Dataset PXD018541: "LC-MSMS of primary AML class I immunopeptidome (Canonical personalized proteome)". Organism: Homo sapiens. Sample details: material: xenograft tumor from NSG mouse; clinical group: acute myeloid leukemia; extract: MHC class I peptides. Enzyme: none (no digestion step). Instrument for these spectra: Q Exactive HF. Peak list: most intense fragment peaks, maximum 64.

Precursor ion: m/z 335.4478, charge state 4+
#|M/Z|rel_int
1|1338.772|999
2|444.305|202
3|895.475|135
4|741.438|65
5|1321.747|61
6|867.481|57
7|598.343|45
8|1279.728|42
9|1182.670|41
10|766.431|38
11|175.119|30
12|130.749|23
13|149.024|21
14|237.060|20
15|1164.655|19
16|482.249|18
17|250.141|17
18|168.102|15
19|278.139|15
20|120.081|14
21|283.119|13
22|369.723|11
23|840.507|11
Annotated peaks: y1 (175.119); y3 (444.305); y6 (741.438); y7 (840.507); y10 (1182.670); b4++ (250.141); b5 (598.343); b7 (766.431); b8 (895.475); b10 (1164.655); b4-NH3 (482.249); a8 (867.481); precursor (1338.772)
Candidate: RRGEVPAELRR (0.99)
Chemical formula: C55H99N23O16
Mass error: -1.4 ppm
Matched intensity: 88%
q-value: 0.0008
Precursor neutral mass: 1337.762 Da